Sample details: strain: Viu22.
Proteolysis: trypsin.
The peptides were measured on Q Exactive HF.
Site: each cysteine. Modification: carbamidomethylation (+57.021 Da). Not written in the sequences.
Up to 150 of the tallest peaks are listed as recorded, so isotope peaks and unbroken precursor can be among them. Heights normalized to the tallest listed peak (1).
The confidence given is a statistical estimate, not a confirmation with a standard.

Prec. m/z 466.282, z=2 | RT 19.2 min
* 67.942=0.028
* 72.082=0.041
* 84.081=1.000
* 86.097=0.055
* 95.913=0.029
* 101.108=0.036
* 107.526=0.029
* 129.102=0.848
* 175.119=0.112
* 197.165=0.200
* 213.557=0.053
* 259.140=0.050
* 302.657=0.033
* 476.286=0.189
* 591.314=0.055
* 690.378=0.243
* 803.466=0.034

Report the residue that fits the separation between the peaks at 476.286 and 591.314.
The interval measures 115.028 and matches aspartate (D), residue mass 115.027.

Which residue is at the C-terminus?
That is arginine (R).

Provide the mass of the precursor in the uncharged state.
Neutral mass: 930.549 Da; formula: (m/z − 1.00728) × 2.

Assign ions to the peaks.
175.119 y1+; 476.286 y4+; 591.314 y5+; 690.378 y6+; 803.466 y7+; 259.140 y2-NH3+; 101.108 a1+; 72.082 Imm-V; 84.081 Imm-K-NH3; 86.097 Imm-L/I

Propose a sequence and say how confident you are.
#1 KIVDTVTR 99%

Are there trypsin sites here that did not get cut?
Count: 1. Location: after K1.

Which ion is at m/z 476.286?
m/z 476.286 is identified as y4+, representing the last 4 residues (TVTR), charge 1+.

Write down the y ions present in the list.
y1, y4, y5, y6 and y7.

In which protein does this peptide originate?
Small ribosomal subunit protein uS10 (rpsJ, A0A147EWE7, Microbacterium testaceum), residues 24 to 31 (other genes whose proteins hold it: 1).